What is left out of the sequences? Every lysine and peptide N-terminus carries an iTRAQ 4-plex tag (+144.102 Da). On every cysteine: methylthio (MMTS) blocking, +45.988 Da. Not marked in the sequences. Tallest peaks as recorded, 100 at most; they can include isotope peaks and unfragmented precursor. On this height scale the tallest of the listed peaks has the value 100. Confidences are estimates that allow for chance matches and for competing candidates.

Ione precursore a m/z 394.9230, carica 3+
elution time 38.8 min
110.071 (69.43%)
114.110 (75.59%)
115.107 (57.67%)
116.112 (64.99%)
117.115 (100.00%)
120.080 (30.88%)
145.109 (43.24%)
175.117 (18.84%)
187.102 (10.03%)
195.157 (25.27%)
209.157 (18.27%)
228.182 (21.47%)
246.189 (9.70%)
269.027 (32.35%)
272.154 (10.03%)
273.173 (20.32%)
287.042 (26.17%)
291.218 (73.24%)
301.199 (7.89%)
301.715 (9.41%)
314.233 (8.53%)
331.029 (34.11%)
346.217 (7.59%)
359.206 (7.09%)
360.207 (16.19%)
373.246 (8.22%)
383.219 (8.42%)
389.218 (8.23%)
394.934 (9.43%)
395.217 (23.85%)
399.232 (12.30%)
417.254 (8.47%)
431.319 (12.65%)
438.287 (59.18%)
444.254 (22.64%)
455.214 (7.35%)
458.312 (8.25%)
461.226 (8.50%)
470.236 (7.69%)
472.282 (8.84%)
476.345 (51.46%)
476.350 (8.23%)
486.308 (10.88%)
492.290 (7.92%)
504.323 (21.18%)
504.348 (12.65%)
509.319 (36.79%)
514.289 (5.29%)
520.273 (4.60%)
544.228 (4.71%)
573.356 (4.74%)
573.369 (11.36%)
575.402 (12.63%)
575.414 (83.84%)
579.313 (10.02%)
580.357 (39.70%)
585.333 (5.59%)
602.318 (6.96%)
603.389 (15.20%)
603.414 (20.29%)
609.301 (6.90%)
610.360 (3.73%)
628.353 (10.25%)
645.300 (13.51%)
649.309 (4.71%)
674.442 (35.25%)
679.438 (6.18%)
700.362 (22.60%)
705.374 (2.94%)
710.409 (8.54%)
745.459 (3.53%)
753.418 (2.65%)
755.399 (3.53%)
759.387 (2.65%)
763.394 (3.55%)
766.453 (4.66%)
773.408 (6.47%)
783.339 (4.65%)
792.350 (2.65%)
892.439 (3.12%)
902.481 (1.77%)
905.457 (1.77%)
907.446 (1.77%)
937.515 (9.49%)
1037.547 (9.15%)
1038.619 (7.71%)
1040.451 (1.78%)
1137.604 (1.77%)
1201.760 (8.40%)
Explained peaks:
y1 291.218
y2 438.287
y3 509.319
y4 580.357
y5 679.438
y6 766.453
b1^2 209.157
b2 504.348
b3 603.414
b4 674.442
b5^2 373.246
y3-17 492.290
a2 476.345
a3 575.414
internal VAAF 389.218
imm. F 120.080
intact tag 145.109
reporter ion 114.110
reporter ion 115.107
reporter ion 116.112
reporter ion 117.115
Proposed peptides:
1. KSVAAFK (confidence 99%)
PTMs: only the fixed ones
Precursor mass error: -2.2 ppm
Matched intensity: 53%
Bond coverage: 6 of 6
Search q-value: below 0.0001
Protein match: Large ribosomal subunit protein uL5 (rplE, A0A2W1K7E4)
Species: Acidithiobacillus ferrooxidans
Precursor neutral mass: 1181.747 Da
Order not shown by the fragments: none

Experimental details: Sample origin: Acidithiobacillus ferrooxidans ATCC 53993. Conditions of this sample: strain: ATCC 53993; material: cells; itraq mix: control (114), adapted to 100 mM CdSO4 (115), 60 min shock in 75 mM CdSO4 (116). Protease for the digest: trypsin. Measurements were performed with TripleTOF 5600 as the instrument.